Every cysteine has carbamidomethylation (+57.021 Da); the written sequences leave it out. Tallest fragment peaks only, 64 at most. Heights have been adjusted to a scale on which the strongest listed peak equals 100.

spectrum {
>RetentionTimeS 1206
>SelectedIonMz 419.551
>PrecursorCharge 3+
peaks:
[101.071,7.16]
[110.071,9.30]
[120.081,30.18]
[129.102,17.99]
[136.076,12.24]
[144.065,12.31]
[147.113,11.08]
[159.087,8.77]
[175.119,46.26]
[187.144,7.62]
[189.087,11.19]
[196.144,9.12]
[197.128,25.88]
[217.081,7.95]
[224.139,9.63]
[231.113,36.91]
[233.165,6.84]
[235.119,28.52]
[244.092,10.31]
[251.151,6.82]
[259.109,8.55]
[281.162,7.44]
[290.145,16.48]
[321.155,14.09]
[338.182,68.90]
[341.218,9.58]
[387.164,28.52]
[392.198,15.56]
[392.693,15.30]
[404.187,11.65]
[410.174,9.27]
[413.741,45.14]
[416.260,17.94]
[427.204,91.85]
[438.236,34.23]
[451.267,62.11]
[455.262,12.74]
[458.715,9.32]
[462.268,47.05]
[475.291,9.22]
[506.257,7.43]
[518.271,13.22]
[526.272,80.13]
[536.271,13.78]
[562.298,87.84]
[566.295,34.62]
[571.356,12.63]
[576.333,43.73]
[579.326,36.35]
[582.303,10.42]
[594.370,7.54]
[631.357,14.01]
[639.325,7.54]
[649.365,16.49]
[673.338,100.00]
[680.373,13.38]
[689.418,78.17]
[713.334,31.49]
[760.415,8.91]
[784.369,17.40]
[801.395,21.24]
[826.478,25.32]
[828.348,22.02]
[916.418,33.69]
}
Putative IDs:
  QLVDQFVHDR | near certain, 99%
Formula: C55H85N17O17 | Calculated monoisotopic mass: 1255.6309 Da | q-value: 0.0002 | Source protein: Protein SDA1 (PPAR00522_LOCUS18754, A0A7S0VDK8) | Residues: 259-268 | Measured neutral mass: 1255.631 Da | Stretches of unproven order: Q1-V3
Peak assignments: 175.119 (y1); 290.145 (y2); 427.204 (y3); 526.272 (y4); 673.338 (y5); 801.395 (y6); 916.418 (y7); 458.715 (y7++); 341.218 (b3); 410.174 (y3-NH3); 784.369 (y6-NH3); 392.198 (y6-H2O++); 392.693 (y6-NH3++); 224.139 (b2-H2O); 438.236 (b4-H2O); 566.295 (b5-H2O); 101.071 (a1); 110.071 (immonium H); 120.081 (immonium F)

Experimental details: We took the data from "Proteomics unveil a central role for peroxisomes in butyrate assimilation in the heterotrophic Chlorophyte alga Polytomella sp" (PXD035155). The sample material stems from Polytomella sp. SAG 198.80. The sample: strain: SAG 198.80; material: cells; medium: HAP medium with acetate (1 gC/L); time: exponential growth phase. Protease: trypsin. Spectrometer: Q Exactive HF.